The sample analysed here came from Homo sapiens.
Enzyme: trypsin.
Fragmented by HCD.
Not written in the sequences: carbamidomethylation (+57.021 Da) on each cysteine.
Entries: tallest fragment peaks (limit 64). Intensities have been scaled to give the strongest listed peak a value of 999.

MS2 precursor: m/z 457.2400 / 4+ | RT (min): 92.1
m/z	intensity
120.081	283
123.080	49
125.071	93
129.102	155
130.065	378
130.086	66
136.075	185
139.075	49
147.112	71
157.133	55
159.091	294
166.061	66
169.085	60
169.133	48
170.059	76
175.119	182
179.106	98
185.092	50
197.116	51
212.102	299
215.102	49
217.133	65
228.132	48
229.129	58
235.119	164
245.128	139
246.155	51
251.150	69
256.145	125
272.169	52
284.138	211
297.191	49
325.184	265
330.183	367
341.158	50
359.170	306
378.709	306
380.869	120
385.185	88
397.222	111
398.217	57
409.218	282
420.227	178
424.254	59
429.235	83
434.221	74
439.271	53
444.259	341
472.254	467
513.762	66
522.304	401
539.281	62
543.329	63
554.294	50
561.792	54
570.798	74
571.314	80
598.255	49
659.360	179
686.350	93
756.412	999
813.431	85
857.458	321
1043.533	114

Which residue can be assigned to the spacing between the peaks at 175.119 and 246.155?
With a residue mass of 71.037, alanine (A) matches the gap of 71.036.

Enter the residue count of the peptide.
The peptide is 15 residues long.

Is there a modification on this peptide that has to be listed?
No.

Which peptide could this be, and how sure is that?
FPNLVDPWTPHLYAR
Posterior probability: 99%
Other contenders: none

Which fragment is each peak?
| m/z | ion |
|---|---|
| 756.412 | y6 |
| 472.254 | b4 |
| 522.304 | y4 |
| 330.183 | y5(2+) |
| 444.259 | a4 |
| 857.458 | y7 |
| 359.170 | b3 |
| 378.709 | y6(2+) |
| 212.102 | internal PN |
| 159.091 | immonium W |
| 120.081 | immonium F |
| 409.218 | y3 |
| 325.184 | internal PNL |
| 284.138 | internal PW |
| 136.075 | immonium Y |
| 175.119 | y1 |
| 659.360 | y5 |
| 420.227 | y7-H2O(2+) |
| 235.119 | internal PH |
| 245.128 | b2 |
| 256.145 | internal PW-CO |
| 380.869 | y9(3+) |
| 1043.533 | y8 |
| 686.350 | b6 |
| 385.185 | internal PWT |
| 429.235 | y7(2+) |
| 570.798 | y9(2+) |
| 251.150 | internal HL |
| 513.762 | y8-NH3(2+) |
| 217.133 | a2 |
| 539.281 | internal PNLVD |
| 424.254 | internal PNLV |
| 229.129 | y2-NH3 |
| 561.792 | y9-H2O(2+) |
| 246.155 | y2 |
| 341.158 | b3-H2O |
| 554.294 | b5-NH3 |
| 215.102 | internal VD |
| 228.132 | internal NL |

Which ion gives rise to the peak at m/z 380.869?
The identity of the m/z 380.869 peak is y9(3+): the last 9 residues (PWTPHLYAR), charge 3+.

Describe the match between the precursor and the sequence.
Against the calculated m/z of 457.2401, the error is -0.1 ppm.